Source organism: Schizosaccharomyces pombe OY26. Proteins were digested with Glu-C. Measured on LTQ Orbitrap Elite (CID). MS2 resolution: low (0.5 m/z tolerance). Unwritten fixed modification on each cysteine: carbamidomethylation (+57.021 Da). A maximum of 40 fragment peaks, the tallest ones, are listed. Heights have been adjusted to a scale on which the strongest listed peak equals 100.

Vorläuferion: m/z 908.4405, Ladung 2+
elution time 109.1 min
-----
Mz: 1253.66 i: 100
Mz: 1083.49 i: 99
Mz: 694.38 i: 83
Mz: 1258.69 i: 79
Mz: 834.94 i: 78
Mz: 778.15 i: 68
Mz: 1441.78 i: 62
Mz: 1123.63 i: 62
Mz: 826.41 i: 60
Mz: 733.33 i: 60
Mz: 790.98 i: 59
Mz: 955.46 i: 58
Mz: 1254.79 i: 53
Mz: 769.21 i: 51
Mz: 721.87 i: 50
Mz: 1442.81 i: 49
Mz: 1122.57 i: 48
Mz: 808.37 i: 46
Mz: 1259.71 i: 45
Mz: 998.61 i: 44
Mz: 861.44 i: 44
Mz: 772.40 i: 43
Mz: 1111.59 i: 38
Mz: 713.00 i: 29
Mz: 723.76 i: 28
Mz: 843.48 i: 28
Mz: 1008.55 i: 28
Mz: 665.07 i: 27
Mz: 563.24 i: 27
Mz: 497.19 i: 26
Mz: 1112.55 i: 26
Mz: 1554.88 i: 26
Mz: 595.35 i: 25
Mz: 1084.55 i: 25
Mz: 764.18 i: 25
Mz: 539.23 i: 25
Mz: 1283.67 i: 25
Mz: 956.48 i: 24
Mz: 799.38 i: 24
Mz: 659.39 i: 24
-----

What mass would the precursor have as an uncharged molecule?
The expression (m/z − 1.00728) × 2 evaluates to 1814.866 Da.

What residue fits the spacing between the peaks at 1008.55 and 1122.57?
The gap amounts to 114.02; the matching residue is asparagine (N) at residue mass 114.04.

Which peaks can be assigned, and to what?
563.24 [y6]; 733.33 [y8]; 861.44 [y9]; 1008.55 [y10]; 1122.57 [y11]; 595.35 [b5]; 694.38 [b6]; 808.37 [b7]; 955.46 [b8]; 1083.49 [b9]; 1253.66 [b11]; 1441.78 [b13]; 799.38 [b15++]; 843.48 [y9-H2O]; 834.94 [y16++ or b16++]; 956.48 [b8 13C]; 1084.55 [b9 13C]; 1254.79 [b11 13C]; 1442.81 [b13 13C]

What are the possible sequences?
FGKDFVNFQGLGMGVAE
Conf.: 99%

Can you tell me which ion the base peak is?
Ion: b11. m/z: 1253.66. Corresponds to the first 11 residues (FGKDFVNFQGL), charge 1+.